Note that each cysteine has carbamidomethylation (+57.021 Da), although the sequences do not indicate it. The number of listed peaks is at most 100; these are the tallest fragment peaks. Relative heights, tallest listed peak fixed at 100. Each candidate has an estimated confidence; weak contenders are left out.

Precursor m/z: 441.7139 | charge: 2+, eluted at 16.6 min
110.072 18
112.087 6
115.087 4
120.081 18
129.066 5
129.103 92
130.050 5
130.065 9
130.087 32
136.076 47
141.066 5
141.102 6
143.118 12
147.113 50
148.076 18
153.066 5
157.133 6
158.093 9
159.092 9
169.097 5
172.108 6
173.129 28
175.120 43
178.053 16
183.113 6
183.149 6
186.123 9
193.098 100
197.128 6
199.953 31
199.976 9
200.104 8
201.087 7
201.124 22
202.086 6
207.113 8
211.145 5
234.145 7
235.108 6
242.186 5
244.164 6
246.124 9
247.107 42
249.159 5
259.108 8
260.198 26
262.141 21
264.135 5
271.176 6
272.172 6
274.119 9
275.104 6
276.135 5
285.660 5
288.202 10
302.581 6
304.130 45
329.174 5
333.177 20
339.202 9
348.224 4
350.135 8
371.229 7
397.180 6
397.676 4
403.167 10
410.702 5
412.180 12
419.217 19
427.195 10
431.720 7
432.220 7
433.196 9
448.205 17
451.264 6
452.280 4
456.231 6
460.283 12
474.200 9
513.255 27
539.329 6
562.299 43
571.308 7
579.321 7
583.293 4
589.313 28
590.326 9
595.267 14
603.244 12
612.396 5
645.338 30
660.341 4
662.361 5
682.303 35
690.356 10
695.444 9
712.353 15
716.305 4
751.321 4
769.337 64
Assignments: imm F = 120.081, y1-18 = 129.103, y1-17 = 130.087, y1 = 147.113, a2 = 173.129, b2-18 = 183.113, b2 = 201.124, y2 = 262.141, y3 = 333.177, internal SFD = 350.135, precursor-17^2 = 433.196, y4 = 448.205, y5 = 595.267, y6 = 682.303, y7-18 = 751.321, y7 = 769.337
Interpretation: ISSFDADK
Estimated confidence: 0.99
Molecular formula: C38H59N9O15; Theoretical neutral mass: 881.4131 Da; Intensity explained: 30%; Bonds covered: 7 of 7; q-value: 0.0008; Order taken from the database: none

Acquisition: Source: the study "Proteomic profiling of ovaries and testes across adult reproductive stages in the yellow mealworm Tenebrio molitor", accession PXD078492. The sample was sourced from Tenebrio molitor. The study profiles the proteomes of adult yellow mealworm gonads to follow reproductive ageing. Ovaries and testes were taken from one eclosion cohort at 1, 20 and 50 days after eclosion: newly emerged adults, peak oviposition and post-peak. The sample: material: ovary; time: 1 days post-eclosion. The enzyme used for digestion was trypsin. Spectra were acquired by HCD fragmentation; the instrument was Q Exactive HF.